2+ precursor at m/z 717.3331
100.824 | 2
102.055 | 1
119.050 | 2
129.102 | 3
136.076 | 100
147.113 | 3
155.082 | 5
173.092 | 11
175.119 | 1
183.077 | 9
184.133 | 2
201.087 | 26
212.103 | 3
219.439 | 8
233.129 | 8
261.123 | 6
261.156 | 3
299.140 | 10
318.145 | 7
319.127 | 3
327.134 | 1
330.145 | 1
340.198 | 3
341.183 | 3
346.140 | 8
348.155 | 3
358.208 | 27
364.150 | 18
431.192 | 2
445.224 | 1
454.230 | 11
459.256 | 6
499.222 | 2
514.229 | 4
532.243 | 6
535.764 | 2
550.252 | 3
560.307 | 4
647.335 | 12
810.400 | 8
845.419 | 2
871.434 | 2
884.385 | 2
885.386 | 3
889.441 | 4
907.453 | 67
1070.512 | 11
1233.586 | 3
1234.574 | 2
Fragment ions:
mz,ion
147.11,y1 +K
261.16,y2 +N
358.21,y3 +P
459.26,y4 +T
560.31,y5 +T
647.34,y6 +S
810.40,y7 +Y
907.45,y8 +P
454.23,y8²⁺
1070.51,y9 +Y
535.76,y9²⁺
1233.59,y10 +Y
201.09,b2 +EA
364.15,b3 +Y
129.10,y1-H2O
340.20,y3-H2O
341.18,y3-NH3
889.44,y8-H2O
445.22,y8-H2O²⁺
183.08,b2-H2O
346.14,b3-H2O
102.06,a1
173.09,a2
212.10,int. PN
233.13,int. YP-CO
261.12,int. YP
299.14,int. YY-CO
327.13,int. YY
330.15,int. PYS-H2O
348.16,int. PYS
550.25,int. PYSTT
136.08,immonium Y
Ranking:
1) EAYYPYSTTPNK (very strong)
Mods: none
Chemical formula: C66H92N14O22
Monoisotopic mass: 1432.6511 Da
Intensity explained: 88%
Backbone bonds with an ion: 10 of 11
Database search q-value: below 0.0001
Protein's organism: Drosophila melanogaster

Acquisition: Derived from Drosophila melanogaster. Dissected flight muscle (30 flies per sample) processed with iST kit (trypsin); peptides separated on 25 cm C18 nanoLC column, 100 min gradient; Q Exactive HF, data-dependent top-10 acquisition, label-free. Recorded for this sample: material: flight muscle. Proteins were subjected to digestion with trypsin. Fragment spectra were generated by HCD and measured on Q Exactive HF.